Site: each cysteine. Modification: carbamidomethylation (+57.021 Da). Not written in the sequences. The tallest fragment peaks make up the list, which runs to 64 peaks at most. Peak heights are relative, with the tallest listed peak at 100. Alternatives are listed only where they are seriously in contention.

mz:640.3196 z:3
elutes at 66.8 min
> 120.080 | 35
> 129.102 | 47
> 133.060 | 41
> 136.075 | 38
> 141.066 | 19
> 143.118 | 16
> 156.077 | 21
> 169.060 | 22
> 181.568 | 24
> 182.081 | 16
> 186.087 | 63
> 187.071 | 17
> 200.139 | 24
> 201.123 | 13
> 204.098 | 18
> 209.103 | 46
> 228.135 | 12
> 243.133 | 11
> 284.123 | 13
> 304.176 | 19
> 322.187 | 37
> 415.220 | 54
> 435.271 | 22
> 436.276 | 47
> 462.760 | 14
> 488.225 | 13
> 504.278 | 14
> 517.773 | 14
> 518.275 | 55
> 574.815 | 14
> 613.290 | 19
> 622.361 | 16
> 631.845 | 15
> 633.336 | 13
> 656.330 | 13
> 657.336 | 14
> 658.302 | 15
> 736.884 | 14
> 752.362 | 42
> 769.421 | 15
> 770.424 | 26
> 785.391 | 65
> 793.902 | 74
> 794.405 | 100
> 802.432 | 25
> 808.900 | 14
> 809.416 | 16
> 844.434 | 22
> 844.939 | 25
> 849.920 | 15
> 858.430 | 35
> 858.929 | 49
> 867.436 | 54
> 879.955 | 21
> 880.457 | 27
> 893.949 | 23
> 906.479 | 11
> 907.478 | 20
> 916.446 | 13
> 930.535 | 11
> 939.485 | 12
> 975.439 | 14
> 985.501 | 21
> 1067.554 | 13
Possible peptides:
1. ANFPRLCEETERIVAN (prob. 90%)
Modified residues: only the fixed ones
Formula: C81H131N25O27S
Monoisotopic mass: 1917.9367 Da
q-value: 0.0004
Protein match: Dynamin-3 (DNM3, Q9UQ16)
Taxon: Homo sapiens
Precursor neutral mass: 1917.937 Da
Peptide ends: one end was not made by the enzyme
Peak labels:
ion	m/z
immonium F	120.080
y1	133.060
b2-NH3	169.060
b2	186.087
y2-NH3	187.071
y2	204.098
b12++	752.362
y13-NH3++	785.391
y13++	793.902
y13++ iso1	794.405
b13++	808.900
b14-NH3++	849.920
b14++	858.430
y14-NH3++	858.929
y14++	867.436
b15++	893.949

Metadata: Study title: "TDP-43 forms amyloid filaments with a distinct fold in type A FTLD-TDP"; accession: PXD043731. Organism of origin: Homo sapiens. The study determines cryo-EM structures of assembled TDP-43 filaments from prefrontal cortex of individuals with type A FTLD-TDP. Mass spectrometry of the sarkosyl-insoluble, pronase-treated filament fraction was used to identify post-translational modifications of assembled TDP-43. The two runs are STAGE-tip fractions of chymotryptic digests; there is no control group. Proteins were digested with chymotrypsin. MS/MS on Orbitrap Eclipse, fragmentation by HCD.